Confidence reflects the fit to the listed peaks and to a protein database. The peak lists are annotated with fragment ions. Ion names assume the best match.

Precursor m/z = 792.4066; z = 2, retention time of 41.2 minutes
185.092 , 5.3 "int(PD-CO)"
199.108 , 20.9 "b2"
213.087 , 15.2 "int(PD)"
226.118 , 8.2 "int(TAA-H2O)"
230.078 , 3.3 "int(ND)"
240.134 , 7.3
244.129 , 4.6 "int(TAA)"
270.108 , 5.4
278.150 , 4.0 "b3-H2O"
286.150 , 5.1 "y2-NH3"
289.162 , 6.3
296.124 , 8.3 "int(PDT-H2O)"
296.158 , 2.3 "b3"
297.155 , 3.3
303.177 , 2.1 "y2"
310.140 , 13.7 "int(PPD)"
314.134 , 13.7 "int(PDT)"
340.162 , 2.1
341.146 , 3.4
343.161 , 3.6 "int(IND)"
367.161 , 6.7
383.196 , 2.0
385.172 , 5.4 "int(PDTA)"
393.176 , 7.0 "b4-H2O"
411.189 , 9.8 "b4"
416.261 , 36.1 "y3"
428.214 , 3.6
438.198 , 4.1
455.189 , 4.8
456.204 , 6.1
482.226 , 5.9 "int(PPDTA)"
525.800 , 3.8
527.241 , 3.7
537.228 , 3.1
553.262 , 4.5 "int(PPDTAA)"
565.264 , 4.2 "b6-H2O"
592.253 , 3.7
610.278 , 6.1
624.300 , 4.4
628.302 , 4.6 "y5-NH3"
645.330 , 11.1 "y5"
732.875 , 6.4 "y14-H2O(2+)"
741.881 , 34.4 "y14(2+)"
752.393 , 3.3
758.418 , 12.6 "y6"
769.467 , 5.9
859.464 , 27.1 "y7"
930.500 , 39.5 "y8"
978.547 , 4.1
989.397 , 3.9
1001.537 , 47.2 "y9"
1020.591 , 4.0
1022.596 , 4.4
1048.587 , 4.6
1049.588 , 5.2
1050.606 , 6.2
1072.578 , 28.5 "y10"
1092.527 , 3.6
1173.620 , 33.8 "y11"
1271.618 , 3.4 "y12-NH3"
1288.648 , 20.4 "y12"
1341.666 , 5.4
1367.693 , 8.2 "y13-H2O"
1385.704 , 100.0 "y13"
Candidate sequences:
#1 TPPDTAAATINDLQR - firm, 99%
Molecular formula: C66H110N20O25
Error: +2.2 ppm
Protein's organism: Leishmania mexicana
Precursor neutral mass: 1582.799 Da

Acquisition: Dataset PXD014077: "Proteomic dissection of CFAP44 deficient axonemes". Organism: Leishmania mexicana MHOM/GT/2001/U1103. Promastigotes extracted with 1% octylglucoside, then 1M NaCl; flagellar skeletons purified by sucrose gradient centrifugation; FASP tryptic digestion; LC-MS/MS on Q Exactive; label-free quantitation (SINQ). Sample conditions: strain: MHOM/GT/2001/U1103 Cas9 T7; material: flagellar skeletons (axonemes) of promastigotes; genotype: parental (Cas9 T7); extract: detergent- and salt-insoluble flagellar skeleton fraction. Proteins were proteolysed with trypsin. The spectra come from Q Exactive, and fragmentation was by HCD.